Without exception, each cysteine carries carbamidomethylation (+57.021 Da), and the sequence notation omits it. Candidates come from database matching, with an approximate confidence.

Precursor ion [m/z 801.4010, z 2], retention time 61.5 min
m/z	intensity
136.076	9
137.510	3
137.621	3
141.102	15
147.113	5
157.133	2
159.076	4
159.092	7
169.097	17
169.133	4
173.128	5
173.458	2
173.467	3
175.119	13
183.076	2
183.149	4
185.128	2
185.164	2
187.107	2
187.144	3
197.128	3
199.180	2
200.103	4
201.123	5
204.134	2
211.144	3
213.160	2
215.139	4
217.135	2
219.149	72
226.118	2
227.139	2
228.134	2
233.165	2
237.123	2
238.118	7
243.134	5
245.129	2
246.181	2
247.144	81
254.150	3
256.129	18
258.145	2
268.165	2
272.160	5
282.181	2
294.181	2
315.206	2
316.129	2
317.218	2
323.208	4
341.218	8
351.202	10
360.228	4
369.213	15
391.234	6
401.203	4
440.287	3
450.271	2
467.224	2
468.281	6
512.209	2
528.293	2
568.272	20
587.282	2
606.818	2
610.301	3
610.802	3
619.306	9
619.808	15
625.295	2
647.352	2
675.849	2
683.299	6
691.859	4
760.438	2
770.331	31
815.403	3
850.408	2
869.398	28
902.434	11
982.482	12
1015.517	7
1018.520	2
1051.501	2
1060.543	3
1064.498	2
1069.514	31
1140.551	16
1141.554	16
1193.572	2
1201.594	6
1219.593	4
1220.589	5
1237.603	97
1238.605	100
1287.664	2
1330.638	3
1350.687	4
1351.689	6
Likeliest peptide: SALEWLSSAEHPFK 90%
Theoretical neutral mass: 1600.7886 Da | Precursor mass error: -0.7 ppm | Precursor neutral mass: 1600.787 Da
Peak assignments: 902.434 y8 | 1015.517 y9 | 159.092 immonium W | 391.234 y3 | 1201.594 y10 | 272.160 b3 | 147.113 y1 | 401.203 b4 | 159.076 b2 | 254.150 b3-H2O | 815.403 y7 | 1330.638 y11 | 587.282 b5 | 528.293 y4 | 294.181 y2

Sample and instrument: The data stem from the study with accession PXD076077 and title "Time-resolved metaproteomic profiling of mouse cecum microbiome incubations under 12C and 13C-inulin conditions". The proteins were cleaved with trypsin. Which instrument and fragmentation? Orbitrap Fusion and HCD.